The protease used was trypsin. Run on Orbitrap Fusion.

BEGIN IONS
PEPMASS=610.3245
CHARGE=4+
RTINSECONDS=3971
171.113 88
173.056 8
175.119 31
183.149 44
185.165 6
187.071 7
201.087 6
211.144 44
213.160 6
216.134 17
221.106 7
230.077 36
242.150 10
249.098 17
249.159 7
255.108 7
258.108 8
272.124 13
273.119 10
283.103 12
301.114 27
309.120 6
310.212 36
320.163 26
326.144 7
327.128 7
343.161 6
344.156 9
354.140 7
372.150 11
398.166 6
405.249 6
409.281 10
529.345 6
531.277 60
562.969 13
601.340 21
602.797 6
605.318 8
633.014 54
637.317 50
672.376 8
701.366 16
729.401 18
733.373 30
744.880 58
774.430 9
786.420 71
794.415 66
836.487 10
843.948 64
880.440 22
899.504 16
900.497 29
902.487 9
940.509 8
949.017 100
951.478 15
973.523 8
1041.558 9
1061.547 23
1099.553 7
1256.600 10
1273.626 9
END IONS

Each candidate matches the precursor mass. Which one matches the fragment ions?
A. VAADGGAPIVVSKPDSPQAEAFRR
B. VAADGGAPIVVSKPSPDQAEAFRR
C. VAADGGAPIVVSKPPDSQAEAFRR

The peptide is VAADGGAPIVVSKPDSPQAEAFRR (A). Tally of matched b and y ions: 16 for A, 14 for B and 14 for C.

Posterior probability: 99%
Ions assigned:
* 175.12 = y1
* 1061.55 = y9
* 531.28 = y9++
* 1273.63 = y11
* 637.32 = y11++
* 701.37 = y12++
* 744.88 = y13++
* 794.42 = y14++
* 843.95 = y15++
* 562.97 = y15+++
* 900.50 = y16++
* 949.02 = y17++
* 633.01 = y17+++
* 1041.56 = y20++
* 171.11 = b2
* 242.15 = b3
* 1256.60 = y11-NH3
* 940.51 = y17-NH3++
* 173.06 = int. DG
* 183.15 = int. PI-CO
* 185.17 = int. IV-CO
* 187.07 = int. AD
* 201.09 = int. AE
* 211.14 = int. PI
* 213.16 = int. IV
* 216.13 = int. SK
* 230.08 = int. DGG
* 258.11 = int. AAD
* 272.12 = int. AEA
* 301.11 = int. ADGG
* 310.21 = int. PIV
* 409.28 = int. PIVV